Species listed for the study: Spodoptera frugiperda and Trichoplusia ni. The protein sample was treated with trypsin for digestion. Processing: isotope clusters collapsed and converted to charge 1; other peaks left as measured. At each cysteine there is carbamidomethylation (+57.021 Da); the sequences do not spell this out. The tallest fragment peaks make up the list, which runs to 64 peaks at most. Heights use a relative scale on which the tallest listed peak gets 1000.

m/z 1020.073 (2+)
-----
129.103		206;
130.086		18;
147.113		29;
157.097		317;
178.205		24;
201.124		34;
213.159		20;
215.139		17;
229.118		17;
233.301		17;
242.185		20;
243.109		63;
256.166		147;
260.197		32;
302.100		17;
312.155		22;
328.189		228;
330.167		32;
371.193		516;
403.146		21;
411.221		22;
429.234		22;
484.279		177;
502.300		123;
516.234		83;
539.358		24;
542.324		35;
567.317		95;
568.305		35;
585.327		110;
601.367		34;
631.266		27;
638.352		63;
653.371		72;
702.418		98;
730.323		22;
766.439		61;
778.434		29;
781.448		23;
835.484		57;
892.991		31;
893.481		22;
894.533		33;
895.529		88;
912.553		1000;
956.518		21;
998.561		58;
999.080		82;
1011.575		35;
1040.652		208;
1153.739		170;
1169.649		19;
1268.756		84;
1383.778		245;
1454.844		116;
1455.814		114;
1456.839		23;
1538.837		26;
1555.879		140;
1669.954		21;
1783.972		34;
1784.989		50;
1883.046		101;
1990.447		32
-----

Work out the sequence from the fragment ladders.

The 2+ precursor ion, m/z 1020.073, has neutral mass 2038.131 Da.

The y series goes from the C-terminus, and its starting value is water plus a proton (19.018):
y1 147.113: +128.095 = K
y2 260.197: +113.084 = L/I
y4 502.300: +242.103 = possibly N + Q
y5 601.367: +99.067 = V
y6 702.418: +101.051 = T
y8 912.553: +210.135 = possibly L/I + P
y9 1040.652: +128.099 = K
y10 1153.739: +113.087 = L/I
y11 1268.756: +115.017 = D
y12 1383.778: +115.022 = D
y14 1555.879: +172.101 = possibly A + T
y16 1783.972: +228.093 = possibly D + L/I, or E + V, or M + P, or N + N
y17 1883.046: +99.074 = V
Taking the last y ion from MH+ leaves 156.09 = possibly R, or G + V

Stepping through the b ions from the N-terminus, beginning from a proton (1.007):
b 157.097: +156.090 = possibly R, or G + V
b 256.166: +99.069 = V
b 371.193: +115.027 = D
b 484.279: +113.086 = L/I
b 585.327: +101.048 = T

Across the two ladders, b 585.327 to the complement of y 1383.778: 71.04 = A

These singly charged ions give only part of the sequence: <156.090>VDLTADDLK<210.135>TV<242.103>LK. Each L may be isoleucine.

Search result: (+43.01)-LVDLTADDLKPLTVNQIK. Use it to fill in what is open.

156.090 Da is (+43.01)-L, whose residues add up to 156.090.
210.135 Da is PL, whose residues add up to 210.137.
242.103 Da is NQ, whose residues add up to 242.102.
Its calculated mass is 2038.131 Da, and the precursor gives 2038.131.

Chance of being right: 0.90
Marked peaks: y8 = 912.55; b3 = 371.19; b1 = 157.10; y12 = 1383.78; int. VDL = 328.19; y9 = 1040.65; a1 = 129.10; b4 = 484.28; y10 = 1153.74; b2 = 256.17; y14 = 1555.88; y4 = 502.30; y13 = 1454.84; b5 = 585.33; y17 = 1883.05; y6 = 702.42; b5-H2O = 567.32; y8-NH3 = 895.53; y11 = 1268.76; int. NQ = 243.11; b6-H2O = 638.35; y16 isotope = 1784.99; precursor-NH3^2 = 1011.58; y5 = 601.37; y16 = 1783.97; int. TV = 201.12; y8-H2O = 894.53; int. DLT = 330.17; y2 = 260.20; y14^2 = 778.43; y1 = 147.11; y14-NH3 = 1538.84; int. VDLT = 429.23; int. DLT-H2O = 312.16; int. TADD = 403.15; y2-H2O = 242.19; y1-NH3 = 130.09; int. DL = 229.12; int. ADD = 302.10; int. LT = 215.14